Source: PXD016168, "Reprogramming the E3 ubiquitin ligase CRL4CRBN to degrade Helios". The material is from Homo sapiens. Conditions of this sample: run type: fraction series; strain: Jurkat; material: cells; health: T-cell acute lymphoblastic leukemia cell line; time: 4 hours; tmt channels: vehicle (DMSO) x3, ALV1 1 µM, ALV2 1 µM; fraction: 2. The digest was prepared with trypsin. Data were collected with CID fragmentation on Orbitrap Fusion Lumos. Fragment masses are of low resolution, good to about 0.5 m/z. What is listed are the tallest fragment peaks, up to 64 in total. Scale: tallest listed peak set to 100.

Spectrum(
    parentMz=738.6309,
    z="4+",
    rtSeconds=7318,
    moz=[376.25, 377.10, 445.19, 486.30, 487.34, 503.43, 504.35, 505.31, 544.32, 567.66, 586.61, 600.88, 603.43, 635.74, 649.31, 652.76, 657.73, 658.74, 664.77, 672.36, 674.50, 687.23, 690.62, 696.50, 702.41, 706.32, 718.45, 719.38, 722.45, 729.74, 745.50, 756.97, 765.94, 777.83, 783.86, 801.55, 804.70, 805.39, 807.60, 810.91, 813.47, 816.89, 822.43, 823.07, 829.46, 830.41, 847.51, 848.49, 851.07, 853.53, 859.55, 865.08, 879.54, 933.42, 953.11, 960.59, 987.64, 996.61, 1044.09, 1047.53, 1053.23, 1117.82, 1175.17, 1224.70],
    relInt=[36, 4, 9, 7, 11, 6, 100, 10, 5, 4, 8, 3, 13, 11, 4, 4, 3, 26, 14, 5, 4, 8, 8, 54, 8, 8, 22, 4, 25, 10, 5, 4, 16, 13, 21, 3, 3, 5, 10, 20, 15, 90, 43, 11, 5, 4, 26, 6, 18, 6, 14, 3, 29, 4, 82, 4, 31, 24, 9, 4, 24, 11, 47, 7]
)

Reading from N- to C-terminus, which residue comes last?
Lysine, K.

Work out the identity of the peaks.
376.25,y1+
504.35,y2+
603.43,y3+
718.45,y4+
847.51,y5+
960.59,y6+
1047.53,y7+
600.88,b10++
722.45,b12++
765.94,b13++
822.43,b14++
851.07,b15++
879.54,b16++
953.11,b17++
996.61,b18++
1053.23,b19++
1117.82,b20++
1175.17,b21++
1224.70,b22++
486.30,y2-H2O+
487.34,y2-NH3+
829.46,y5-H2O+
756.97,b13-H2O++
813.47,b14-H2O++
987.64,b18-H2O++
1044.09,b19-H2O++
377.10,y1+ 13C
505.31,y2+ 13C
719.38,y4+ 13C
848.49,y5+ 13C

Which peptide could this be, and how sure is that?
(tmt)-SSALVSSHSDNESLGGFSIEDVQK(tmt) 0.99

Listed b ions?
b10, b12, b13, b14, b15, b16, b17, b18, b19, b20, b21 and b22.

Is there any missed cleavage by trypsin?
It has none.